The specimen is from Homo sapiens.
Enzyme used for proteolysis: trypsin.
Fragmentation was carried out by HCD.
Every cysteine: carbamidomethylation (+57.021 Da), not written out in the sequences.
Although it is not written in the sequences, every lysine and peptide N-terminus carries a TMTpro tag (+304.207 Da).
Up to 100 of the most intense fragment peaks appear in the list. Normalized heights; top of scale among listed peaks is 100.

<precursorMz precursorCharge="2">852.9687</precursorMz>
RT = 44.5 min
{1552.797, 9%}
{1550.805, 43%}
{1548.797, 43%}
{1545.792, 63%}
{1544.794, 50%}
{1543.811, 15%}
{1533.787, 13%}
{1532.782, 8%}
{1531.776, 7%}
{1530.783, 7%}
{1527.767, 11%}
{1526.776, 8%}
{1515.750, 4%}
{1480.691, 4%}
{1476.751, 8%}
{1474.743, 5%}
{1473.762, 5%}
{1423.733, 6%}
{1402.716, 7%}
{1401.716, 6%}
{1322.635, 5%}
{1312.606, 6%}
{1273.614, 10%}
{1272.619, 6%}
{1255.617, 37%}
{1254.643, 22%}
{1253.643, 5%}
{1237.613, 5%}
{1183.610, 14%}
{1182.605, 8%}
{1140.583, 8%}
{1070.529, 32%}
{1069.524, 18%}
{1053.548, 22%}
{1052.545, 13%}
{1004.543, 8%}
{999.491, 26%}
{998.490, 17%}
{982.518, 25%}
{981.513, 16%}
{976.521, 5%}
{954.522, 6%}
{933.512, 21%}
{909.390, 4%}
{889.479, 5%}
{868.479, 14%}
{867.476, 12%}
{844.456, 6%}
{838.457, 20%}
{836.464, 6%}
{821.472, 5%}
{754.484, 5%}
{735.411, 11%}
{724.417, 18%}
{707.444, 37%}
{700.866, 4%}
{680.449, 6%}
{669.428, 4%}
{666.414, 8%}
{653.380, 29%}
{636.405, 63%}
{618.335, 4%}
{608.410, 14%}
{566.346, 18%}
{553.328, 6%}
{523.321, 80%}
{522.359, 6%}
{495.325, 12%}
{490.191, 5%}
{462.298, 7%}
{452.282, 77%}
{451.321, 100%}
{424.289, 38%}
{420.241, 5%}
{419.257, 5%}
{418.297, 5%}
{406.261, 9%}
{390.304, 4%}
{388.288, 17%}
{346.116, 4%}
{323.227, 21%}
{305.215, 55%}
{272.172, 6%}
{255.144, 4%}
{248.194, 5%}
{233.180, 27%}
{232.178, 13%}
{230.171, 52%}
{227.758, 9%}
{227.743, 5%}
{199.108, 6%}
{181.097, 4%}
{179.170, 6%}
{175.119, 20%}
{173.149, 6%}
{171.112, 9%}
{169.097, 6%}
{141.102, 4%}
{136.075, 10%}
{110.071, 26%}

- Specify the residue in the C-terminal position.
  Residue: lysine (K).

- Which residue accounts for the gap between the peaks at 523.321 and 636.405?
  Gap: 113.084 | Match: leucine or isoleucine (L/I) | Residue mass: 113.084

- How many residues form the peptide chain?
  It has 10 residues.

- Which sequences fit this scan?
  FALACNASDK
Posterior probability: 99%

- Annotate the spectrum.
  305.215: tag ion; 346.116: int. ACN; 424.289: a1; 451.321: y1; 452.282: b1; 495.325: a2; 523.321: b2; 566.346: y2; 608.410: a3; 636.405: b3; 653.380: y3; 707.444: b4; 724.417: y4; 838.457: y5; 844.456: p-NH3 2+; 867.476: b5; 981.513: b6; 998.490: y6; 1052.545: b7; 1069.524: y7; 1182.605: y8; 1253.643: y9

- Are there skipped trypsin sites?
  Count: 0.

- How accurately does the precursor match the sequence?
  Compared with the calculated m/z (852.9654), the error amounts to +3.9 ppm.

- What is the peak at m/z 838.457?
  It is y5 at m/z 838.457: the last 5 residues (NASDK), charge 1+.

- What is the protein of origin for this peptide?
  Replication factor C subunit 2 (RFC2, P35250), residues 167 to 176.